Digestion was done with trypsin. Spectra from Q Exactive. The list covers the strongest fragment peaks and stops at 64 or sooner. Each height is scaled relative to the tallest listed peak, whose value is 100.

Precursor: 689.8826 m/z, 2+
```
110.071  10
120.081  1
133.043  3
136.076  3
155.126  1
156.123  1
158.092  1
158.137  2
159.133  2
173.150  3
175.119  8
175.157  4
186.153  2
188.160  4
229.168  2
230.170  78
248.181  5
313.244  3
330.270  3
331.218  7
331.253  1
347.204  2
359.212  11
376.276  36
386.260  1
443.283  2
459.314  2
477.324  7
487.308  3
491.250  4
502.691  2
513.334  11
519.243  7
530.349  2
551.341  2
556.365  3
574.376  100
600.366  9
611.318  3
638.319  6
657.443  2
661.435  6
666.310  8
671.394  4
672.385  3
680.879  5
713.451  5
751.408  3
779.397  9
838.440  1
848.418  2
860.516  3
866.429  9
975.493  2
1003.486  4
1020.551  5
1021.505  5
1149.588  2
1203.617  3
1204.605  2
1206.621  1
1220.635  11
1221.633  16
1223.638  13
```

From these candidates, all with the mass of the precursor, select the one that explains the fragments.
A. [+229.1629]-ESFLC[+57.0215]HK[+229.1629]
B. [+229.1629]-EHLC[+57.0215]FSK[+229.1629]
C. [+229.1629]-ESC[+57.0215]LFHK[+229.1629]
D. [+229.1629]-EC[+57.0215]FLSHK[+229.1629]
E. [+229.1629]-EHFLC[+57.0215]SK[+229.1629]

D = [+229.1629]-EC[+57.0215]FLSHK[+229.1629].

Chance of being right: 99%
Peaks accounted for: 110.07 is H immonium | 120.08 is F immonium | 133.04 is C(cam) immonium | 230.17 is intact tag | 331.22 is a_1 | 359.21 is b_1 | 376.28 is y_1 | 491.25 is a_2 | 513.33 is y_2 | 519.24 is b_2 | 600.37 is y_3 | 638.32 is a_3 | 666.31 is b_3 | 680.88 is p-H2O++ | 713.45 is y_4 | 779.40 is b_4 | 848.42 is b_5-H2O | 860.52 is y_5 | 866.43 is b_5 | 975.49 is a_6 | 1003.49 is b_6 | 1020.55 is y_6